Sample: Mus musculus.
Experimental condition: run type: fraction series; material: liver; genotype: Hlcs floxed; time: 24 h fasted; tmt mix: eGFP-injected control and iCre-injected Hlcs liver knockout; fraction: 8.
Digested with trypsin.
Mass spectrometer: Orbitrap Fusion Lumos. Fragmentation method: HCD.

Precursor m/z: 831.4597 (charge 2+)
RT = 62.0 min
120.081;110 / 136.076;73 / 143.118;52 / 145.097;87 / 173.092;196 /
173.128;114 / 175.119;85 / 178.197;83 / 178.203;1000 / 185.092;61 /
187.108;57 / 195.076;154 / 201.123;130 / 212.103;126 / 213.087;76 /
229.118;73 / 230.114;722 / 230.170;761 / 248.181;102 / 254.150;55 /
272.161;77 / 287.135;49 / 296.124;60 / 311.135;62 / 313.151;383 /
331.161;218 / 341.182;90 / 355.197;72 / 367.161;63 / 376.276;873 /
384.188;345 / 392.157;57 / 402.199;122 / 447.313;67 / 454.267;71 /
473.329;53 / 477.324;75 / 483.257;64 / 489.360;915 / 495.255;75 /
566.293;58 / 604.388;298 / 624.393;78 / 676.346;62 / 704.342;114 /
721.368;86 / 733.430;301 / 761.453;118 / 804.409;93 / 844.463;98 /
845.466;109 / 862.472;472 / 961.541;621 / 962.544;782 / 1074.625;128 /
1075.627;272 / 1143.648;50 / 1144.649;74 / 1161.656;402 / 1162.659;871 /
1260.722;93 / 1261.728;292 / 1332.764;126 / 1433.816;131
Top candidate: TQTAVSIVEEDLK(+229.16)
Est. probability: 99%
Monoisotopic mass: 1660.9086 Da | Mass error: -2.3 ppm | Intensity explained: 58% | Cleavages seen: 11 of 12 | Protein match: Transport and Golgi organization protein 1 homolog (Mia3, Q8BI84) | Residues: 1487-1499 | Taxon: Mus musculus | Measured neutral mass: 1660.905 Da
Annotated peaks:
145.097  int TA-CO
173.092  int TA
173.128  int SI-CO
187.108  int VS
201.123  int SI
212.103  b2-H2O
213.087  b2-NH3
229.118  int VE
230.114  b2
230.170  cleaved tag
254.150  int TAV-H2O
272.161  int TAV
313.151  b3-H2O
331.161  b3
376.276  y1
384.188  b4-H2O
402.199  b4
483.257  b5-H2O
489.360  y2
604.388  y3
733.430  y4
844.463  y5-H2O
862.472  y5
961.541  y6
1074.625  y7
1143.648  y8-H2O
1161.656  y8
1260.722  y9